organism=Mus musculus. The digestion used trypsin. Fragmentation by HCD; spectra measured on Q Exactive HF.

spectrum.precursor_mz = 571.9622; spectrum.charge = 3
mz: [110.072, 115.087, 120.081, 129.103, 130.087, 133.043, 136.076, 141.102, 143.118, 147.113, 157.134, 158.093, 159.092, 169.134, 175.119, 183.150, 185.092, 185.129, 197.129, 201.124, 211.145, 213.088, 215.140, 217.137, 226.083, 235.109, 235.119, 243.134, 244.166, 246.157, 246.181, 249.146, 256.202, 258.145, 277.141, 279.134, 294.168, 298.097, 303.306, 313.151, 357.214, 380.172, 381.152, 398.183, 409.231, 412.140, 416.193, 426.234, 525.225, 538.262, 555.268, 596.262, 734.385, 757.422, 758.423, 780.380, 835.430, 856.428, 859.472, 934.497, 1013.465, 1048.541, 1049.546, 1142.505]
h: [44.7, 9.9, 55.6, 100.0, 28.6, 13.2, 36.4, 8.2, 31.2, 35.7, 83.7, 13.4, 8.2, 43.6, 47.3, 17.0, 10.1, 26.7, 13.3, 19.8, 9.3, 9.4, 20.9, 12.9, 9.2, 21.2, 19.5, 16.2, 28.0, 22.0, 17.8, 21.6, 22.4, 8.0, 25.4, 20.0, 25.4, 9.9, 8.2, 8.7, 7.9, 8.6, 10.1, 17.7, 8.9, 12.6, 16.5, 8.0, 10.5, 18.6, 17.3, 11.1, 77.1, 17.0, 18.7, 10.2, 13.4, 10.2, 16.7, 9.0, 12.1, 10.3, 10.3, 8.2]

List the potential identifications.
AIALC(+57.02)HNVTPVYEAR [very high]

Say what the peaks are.
110.072 is immonium H, 133.043 is immonium C(cam), 136.076 is immonium Y, 157.134 is a2, 158.093 is y1-17, 175.119 is y1, 185.129 is b2, 246.157 is y2, 412.140 is internal C(+57.02)HN, 525.225 is internal LC(+57.02)HN, 538.262 is y4, 734.385 is y6, 780.380 is b7, 835.430 is y7, 934.497 is y8, 1048.541 is y9, 1049.546 is y9 M+1

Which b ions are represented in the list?
b2 and b7.